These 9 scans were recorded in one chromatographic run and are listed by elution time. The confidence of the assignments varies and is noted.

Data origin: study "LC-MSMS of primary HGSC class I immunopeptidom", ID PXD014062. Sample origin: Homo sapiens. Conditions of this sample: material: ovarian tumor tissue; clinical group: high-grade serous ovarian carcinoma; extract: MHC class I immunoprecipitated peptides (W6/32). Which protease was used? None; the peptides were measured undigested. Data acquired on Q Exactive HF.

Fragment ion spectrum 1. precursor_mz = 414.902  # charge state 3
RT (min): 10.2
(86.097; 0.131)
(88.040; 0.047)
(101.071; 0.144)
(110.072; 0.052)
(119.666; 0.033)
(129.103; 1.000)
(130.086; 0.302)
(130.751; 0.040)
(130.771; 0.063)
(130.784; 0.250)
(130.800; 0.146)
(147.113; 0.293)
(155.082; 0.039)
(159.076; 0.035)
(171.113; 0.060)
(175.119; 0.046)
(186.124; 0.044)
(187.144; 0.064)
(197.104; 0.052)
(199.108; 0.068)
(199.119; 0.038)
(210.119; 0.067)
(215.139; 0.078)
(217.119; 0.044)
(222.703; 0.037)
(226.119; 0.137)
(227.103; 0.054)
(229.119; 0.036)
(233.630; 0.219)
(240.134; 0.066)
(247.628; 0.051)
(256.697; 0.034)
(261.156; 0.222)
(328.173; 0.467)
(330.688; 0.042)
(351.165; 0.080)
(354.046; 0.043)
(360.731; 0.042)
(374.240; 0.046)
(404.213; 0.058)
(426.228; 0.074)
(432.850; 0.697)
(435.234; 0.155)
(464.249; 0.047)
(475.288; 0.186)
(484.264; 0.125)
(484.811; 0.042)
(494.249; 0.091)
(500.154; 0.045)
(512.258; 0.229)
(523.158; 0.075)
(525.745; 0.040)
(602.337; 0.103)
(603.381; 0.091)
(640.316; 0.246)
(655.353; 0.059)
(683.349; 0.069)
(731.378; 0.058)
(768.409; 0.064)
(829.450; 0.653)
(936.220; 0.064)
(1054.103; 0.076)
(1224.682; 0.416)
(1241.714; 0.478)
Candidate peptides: {"GRNPSQKTINK": "99%"}
Formula: C51H91N19O17
Monoisotopic mass: 1241.6840 Da
Share of listed intensity explained: 44%
Protein match: EF-hand calcium-binding domain-containing protein 7 (EFCAB7, A8K855)
Measured neutral mass: 1241.684 Da
Ion assignments: 129.103 -> y1-H2O; 328.173 -> b3; 130.086 -> y1-NH3; 147.113 -> y1; 640.316 -> b6; 512.258 -> b5; 261.156 -> y2; 475.288 -> y4; 435.234 -> b8^2; 101.071 -> imm(Q); 86.097 -> imm(L/I); 484.264 -> a5; 603.381 -> y5; 494.249 -> b5-H2O; 426.228 -> b8-H2O^2; 768.409 -> b7; 197.104 -> b2-NH3; 247.628 -> b5-H2O^2; 374.240 -> y3

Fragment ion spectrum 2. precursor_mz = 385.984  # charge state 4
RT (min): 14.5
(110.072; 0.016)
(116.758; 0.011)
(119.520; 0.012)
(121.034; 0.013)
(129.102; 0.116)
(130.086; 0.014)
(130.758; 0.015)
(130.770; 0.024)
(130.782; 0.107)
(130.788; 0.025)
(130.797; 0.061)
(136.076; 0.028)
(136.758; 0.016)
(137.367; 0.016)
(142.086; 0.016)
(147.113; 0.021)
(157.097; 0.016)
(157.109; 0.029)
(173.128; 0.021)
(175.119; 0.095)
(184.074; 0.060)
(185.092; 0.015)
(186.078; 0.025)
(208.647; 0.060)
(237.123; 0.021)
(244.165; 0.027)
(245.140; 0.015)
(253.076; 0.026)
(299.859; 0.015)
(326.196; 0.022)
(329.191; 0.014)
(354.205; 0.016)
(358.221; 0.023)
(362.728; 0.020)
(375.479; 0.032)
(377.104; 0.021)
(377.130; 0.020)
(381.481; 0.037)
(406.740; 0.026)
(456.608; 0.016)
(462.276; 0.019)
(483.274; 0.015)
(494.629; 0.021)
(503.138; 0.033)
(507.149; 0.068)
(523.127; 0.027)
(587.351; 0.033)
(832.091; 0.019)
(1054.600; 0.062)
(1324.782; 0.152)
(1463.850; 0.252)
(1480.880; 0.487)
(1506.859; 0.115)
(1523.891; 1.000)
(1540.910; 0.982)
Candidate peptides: {"RRLKEEIERRR": "60%"}
Measured neutral mass: 1539.907 Da
Ion assignments: 1540.910 -> precursor; 175.119 -> y1; 1054.600 -> b8; 381.481 -> precursor-H2O^4; 157.109 -> b2^2; 244.165 -> y3^2; 406.740 -> b6^2; 462.276 -> y10^3

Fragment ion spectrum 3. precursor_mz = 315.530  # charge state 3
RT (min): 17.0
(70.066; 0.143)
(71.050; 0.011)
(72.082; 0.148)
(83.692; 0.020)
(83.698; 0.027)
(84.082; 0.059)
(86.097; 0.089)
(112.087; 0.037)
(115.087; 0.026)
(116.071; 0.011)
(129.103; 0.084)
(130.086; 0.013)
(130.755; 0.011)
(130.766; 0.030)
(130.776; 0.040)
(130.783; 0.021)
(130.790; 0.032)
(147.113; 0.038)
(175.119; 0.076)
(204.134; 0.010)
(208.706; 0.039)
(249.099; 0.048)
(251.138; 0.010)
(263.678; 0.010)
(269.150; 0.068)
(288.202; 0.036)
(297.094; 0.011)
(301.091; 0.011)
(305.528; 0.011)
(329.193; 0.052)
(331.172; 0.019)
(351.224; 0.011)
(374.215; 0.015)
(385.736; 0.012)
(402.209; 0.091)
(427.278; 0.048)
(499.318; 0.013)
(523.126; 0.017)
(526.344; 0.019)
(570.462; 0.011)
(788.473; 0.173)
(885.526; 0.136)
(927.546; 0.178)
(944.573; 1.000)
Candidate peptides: {"RSSAVRLR": "99%"}
Formula: C38H73N17O11
Monoisotopic mass: 943.5675 Da
Share of listed intensity explained: 62%
Protein match: Vimentin (VIM, P08670)
Measured neutral mass: 943.568 Da
Ion assignments: 944.573 -> precursor; 788.473 -> y7; 72.082 -> imm(V); 402.209 -> b4; 86.097 -> imm(L/I); 175.119 -> y1; 329.193 -> b6^2; 427.278 -> y3-NH3; 112.087 -> imm(R-NH3); 288.202 -> y2; 526.344 -> y4-NH3; 331.172 -> b3; 374.215 -> a4; 385.736 -> b7^2; 351.224 -> y6^2; 263.678 -> y4-NH3^2

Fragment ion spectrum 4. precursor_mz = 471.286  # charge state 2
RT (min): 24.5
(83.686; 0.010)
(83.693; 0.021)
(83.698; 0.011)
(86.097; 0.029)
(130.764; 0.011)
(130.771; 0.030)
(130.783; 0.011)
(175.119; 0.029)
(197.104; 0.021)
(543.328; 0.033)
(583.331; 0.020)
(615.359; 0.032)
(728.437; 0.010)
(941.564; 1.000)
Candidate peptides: no reliable match
Measured neutral mass: 940.557 Da

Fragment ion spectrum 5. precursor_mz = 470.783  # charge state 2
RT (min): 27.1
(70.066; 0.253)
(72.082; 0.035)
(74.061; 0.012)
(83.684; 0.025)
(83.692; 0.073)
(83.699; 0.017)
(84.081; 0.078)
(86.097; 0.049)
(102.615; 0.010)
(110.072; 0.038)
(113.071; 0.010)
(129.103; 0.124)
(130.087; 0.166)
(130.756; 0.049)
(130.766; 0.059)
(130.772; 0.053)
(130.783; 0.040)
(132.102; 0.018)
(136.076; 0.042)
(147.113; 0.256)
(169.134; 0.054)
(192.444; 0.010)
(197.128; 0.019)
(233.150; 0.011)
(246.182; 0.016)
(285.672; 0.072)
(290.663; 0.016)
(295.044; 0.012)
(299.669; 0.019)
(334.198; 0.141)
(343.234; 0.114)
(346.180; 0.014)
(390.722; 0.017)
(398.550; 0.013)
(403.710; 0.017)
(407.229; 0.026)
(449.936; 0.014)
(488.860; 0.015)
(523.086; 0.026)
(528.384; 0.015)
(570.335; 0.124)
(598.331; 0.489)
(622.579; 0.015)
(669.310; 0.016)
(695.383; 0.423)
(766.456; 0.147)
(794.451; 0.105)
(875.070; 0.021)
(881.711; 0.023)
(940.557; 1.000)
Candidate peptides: {"KTLHSQVK": "35%", "SSRGPLPVK": "30%"}
Measured neutral mass: 939.551 Da
Ion assignments for the first candidate: 940.557 -> precursor; 598.331 -> y5; 695.383 -> b6; 147.113 -> y1; 130.087 -> y1-NH3; 766.456 -> a7; 129.103 -> y1-H2O; 343.234 -> b3; 794.451 -> b7; 84.081 -> imm(K-NH3); 86.097 -> imm(L/I); 110.072 -> imm(H); 72.082 -> imm(V); 299.669 -> y5^2; 290.663 -> y5-H2O^2; 246.182 -> y2; 74.061 -> imm(T)

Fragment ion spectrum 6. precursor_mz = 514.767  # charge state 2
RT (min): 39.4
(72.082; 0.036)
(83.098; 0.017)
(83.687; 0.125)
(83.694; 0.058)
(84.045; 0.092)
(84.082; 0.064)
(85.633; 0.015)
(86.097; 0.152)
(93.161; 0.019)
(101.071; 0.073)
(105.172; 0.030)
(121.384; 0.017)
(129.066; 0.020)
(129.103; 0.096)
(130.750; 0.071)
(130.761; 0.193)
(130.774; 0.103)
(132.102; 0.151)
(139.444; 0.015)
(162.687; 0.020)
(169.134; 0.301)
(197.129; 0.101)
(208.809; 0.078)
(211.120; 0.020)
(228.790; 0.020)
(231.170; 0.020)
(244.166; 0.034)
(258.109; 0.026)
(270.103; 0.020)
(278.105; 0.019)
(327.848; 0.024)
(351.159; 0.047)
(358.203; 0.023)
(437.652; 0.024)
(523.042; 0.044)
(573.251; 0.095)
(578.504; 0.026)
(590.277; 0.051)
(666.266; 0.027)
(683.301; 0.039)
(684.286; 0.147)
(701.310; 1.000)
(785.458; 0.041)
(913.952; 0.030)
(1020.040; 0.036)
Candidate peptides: {"KEGEEQPVL": "90%"}
Formula: C44H73N11O17
Monoisotopic mass: 1027.5186 Da
Share of listed intensity explained: 64%
Protein match: E3 ubiquitin-protein ligase UBR5 (UBR5, O95071)
Measured neutral mass: 1027.519 Da
Ion assignments: 701.310 -> b6; 169.134 -> int PV-CO; 86.097 -> imm(L/I); 132.102 -> y1; 684.286 -> b6-NH3; 197.129 -> int PV; 573.251 -> b5; 84.045 -> imm(E-H2O); 101.071 -> imm(Q); 84.082 -> imm(K-NH3); 351.159 -> b6^2; 683.301 -> b6-H2O; 72.082 -> imm(V); 258.109 -> int EQ; 231.170 -> y2

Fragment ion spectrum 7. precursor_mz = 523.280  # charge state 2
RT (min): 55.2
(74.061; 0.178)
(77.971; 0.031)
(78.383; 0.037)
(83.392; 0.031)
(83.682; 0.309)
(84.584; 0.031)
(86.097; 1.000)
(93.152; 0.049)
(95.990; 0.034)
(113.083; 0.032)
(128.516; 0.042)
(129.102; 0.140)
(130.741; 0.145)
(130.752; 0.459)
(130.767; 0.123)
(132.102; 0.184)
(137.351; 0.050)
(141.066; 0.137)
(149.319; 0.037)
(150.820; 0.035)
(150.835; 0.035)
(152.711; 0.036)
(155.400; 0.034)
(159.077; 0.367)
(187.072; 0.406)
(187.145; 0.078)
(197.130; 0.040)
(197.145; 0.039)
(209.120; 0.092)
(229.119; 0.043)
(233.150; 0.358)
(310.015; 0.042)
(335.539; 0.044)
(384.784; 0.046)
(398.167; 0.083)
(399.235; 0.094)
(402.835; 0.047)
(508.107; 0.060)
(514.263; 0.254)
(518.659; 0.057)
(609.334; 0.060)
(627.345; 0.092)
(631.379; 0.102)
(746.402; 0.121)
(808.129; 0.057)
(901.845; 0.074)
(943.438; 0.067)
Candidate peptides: {"GEIDGNKVTL": "85%"}
Formula: C44H76N12O17
Monoisotopic mass: 1044.5451 Da
Share of listed intensity explained: 48%
Protein match: Nucleolin (NCL, P19338)
Measured neutral mass: 1044.545 Da
Ion assignments: 86.097 -> imm(L/I); 187.072 -> b2; 159.077 -> a2; 233.150 -> y2; 132.102 -> y1; 74.061 -> imm(T); 746.402 -> y7; 631.379 -> y6; 399.235 -> int GNKV; 229.119 -> int ID

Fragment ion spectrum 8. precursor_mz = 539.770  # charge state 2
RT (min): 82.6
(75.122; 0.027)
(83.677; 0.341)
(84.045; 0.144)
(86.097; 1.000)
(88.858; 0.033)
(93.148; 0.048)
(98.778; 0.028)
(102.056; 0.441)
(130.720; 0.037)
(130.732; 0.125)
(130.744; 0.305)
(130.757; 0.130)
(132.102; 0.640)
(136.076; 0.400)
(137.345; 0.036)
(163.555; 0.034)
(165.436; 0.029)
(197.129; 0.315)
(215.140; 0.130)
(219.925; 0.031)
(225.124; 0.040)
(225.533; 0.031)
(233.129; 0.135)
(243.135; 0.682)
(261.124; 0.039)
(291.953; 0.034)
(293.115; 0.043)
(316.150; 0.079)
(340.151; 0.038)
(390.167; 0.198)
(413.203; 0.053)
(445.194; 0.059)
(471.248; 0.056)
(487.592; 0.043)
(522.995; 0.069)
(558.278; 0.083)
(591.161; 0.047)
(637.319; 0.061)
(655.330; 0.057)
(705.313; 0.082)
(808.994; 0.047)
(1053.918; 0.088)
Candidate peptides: {"IEIDSPYEI": "90%"}
Formula: C49H75N9O18
Monoisotopic mass: 1077.5230 Da
Share of listed intensity explained: 70%
Protein match: Dolichyl-diphosphooligosaccharide--protein glycosyltransferase subunit 1 (RPN1, P04843)
Measured neutral mass: 1077.525 Da
Ion assignments: 86.097 -> imm(L/I); 243.135 -> b2; 132.102 -> y1; 102.056 -> imm(E); 136.076 -> imm(Y); 390.167 -> int PYE; 84.045 -> imm(E-H2O); 233.129 -> int PY-CO; 215.140 -> a2; 558.278 -> b5; 705.313 -> y6-H2O; 316.150 -> int IDS; 637.319 -> b6-H2O; 445.194 -> int EIDS; 655.330 -> b6; 471.248 -> b4; 413.203 -> int IDSP; 293.115 -> int YE; 225.124 -> b2-H2O; 261.124 -> int PY

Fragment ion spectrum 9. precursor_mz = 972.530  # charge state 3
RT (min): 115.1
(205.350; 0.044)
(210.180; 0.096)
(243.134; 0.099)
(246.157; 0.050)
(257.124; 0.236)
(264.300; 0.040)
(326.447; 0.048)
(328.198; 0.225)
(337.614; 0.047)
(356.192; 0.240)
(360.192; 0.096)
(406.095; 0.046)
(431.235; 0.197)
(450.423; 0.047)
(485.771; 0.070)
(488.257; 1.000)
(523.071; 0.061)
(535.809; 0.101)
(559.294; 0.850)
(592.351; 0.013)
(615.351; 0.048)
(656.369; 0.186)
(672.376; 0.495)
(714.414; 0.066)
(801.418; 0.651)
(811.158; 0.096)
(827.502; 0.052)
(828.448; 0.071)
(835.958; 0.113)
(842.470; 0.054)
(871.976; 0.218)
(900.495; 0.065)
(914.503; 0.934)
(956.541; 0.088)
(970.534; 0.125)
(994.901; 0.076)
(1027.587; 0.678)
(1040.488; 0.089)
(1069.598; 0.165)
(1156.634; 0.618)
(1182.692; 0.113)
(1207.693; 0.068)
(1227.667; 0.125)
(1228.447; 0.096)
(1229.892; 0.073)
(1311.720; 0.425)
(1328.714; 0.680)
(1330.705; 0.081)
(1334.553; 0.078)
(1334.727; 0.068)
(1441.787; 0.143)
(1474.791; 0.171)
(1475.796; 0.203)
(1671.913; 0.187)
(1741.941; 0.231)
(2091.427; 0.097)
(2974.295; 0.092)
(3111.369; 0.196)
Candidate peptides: unknown
Measured neutral mass: 2914.568 Da